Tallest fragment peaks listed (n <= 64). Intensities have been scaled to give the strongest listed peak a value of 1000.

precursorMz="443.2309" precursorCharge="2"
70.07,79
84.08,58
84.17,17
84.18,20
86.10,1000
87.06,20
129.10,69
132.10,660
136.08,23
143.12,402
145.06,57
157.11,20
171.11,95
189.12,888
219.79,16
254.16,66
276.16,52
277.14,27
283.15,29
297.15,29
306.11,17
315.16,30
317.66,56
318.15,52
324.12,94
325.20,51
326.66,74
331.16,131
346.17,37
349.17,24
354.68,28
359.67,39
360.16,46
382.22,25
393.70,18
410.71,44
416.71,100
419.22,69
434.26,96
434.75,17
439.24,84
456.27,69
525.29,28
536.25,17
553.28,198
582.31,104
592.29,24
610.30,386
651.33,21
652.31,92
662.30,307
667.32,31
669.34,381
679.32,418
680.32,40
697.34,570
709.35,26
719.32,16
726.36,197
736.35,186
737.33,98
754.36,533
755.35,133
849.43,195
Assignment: RPAGGNGSGL
Estimated probability: 0.99
Elemental formula: C35H60N14O13; Monoisotopic mass: 884.4464 Da; Precursor mass error: +0.9 ppm; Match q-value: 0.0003; Organism: Homo sapiens; Observed mass: 884.447 Da
Ions assigned: imm L/I (86.10), y2 (189.12), y1 (132.10), b8 (697.34), b9 (754.36), b8-H2O (679.32), b7 (610.30), a8 (669.34), b6 (553.28), a9 (726.36), b9-H2O (736.35), a7 (582.31), b9-NH3 (737.33), y2-H2O (171.11), b5 (439.24), imm P (70.07), b2 (254.16), internal GS (145.06), y3 (276.16), b3 (325.20), b8-NH3 (680.32), y4-H2O (315.16), b7-NH3++ (297.15), a6 (525.29), b6++ (277.14), b4 (382.22), b7-H2O (592.29), b8++ (349.17), imm N (87.06), b6-NH3 (536.25)

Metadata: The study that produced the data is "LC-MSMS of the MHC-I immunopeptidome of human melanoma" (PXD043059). The origin of the sample is Homo sapiens. No protease was used to prepare these peptides. The mass spectrometer was orbitrap.